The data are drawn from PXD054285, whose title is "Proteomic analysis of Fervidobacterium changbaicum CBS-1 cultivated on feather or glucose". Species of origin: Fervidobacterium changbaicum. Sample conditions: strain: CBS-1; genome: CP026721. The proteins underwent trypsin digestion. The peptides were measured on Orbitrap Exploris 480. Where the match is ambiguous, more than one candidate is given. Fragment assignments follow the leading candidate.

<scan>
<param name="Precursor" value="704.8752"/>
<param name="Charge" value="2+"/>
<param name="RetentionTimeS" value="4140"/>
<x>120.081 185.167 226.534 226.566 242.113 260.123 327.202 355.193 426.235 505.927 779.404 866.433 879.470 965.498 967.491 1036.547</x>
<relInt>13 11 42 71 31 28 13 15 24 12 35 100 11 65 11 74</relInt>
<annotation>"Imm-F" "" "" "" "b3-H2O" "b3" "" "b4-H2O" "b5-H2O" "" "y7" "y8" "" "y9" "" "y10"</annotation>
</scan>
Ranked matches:
#1 TGTLAVSGFIEASR [0.90]
Modifications: none
Formula: C61H101N17O21
Calculated mass: 1407.7358 Da
Precursor error: +0.0 ppm
Bonds covered: 5 of 13
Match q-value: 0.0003
Neutral mass: 1407.736 Da